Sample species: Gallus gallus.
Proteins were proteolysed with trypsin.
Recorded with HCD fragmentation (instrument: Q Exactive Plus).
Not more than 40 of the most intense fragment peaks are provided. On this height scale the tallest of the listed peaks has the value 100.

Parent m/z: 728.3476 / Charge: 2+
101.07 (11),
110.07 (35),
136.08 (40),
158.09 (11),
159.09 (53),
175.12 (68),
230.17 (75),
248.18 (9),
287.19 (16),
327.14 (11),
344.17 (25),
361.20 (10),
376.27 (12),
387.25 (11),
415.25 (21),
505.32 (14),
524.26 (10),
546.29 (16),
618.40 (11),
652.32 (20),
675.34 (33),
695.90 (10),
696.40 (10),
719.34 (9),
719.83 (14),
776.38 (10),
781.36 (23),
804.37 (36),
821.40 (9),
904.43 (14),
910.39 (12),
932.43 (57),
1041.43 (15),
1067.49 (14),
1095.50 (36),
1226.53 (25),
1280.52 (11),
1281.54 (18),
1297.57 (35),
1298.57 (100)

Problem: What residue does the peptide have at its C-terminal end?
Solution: R (arginine).

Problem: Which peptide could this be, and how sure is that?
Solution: (+229.16)-GQMEEQYWR 0.99

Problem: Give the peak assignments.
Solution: y1 (175.12); y2 (361.20); y3 (524.26); y4 (652.32); y5 (781.36); y6 (910.39); y7 (1041.43); b1 (287.19); b2 (415.25); b3 (546.29); b4 (675.34); b5 (804.37); b6 (932.43); b7 (1095.50); y1-17 (158.09); y2-17 (344.17); a2 (387.25); a5 (776.38); a6 (904.43); a7 (1067.49); prec-18(2+) (719.34); prec-17(2+) (719.83); imm(Q) (101.07); imm(Y) (136.08); imm(W) (159.09); cleaved tag (230.17)

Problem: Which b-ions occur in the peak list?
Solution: b1, b2, b3, b4, b5, b6 and b7.

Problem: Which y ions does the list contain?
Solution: y1, y2, y3, y4, y5, y6 and y7.